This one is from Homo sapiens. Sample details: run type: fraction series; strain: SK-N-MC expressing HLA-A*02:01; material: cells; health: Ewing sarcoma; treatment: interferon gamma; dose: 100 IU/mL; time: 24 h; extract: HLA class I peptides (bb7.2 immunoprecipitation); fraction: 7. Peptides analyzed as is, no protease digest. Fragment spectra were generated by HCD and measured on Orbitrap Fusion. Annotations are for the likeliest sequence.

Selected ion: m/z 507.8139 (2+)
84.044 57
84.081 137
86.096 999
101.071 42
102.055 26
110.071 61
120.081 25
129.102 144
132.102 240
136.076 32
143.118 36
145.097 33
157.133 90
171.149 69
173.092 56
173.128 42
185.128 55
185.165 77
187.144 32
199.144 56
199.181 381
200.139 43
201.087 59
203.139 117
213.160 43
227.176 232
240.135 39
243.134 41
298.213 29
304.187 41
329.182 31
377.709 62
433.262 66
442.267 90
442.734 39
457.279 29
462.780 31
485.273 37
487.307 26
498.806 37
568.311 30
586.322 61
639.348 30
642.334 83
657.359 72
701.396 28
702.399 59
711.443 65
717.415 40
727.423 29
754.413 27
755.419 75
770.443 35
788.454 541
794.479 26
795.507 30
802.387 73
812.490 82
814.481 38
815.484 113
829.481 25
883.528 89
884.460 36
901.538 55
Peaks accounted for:
immonium E-H2O: 84.044
immonium K-NH3: 84.081
immonium L/I: 86.096
immonium E: 102.055
y1: 132.102
internal-TA-CO: 145.097
internal-TA: 173.092
y2-H2O: 185.128
a2: 199.181
internal-AK: 200.139
y2: 203.139
b2: 227.176
b3: 298.213
y3: 304.187
internal-AKE: 329.182
b9-H2O^2+: 433.262
b9^2+: 442.267
precursor-H2O^2+: 498.806
b7: 711.443
y7: 717.415
y8-H2O: 770.443
y8: 788.454
b8-H2O: 794.479
b8: 812.490
b9: 883.528
y9: 901.538
Interpretation: IIAKEGVTAL
Chance of being right: 99%
PTMs: none
Formula: C46H83N11O14
Error: +1.1 ppm
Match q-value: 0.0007
Protein: LETM1 domain-containing protein LETM2, mitochondrial (LETM2, Q2VYF4)
Location: 329-338
Measured neutral mass: 1013.613 Da
Order not fixed by the main ion series: K4-V7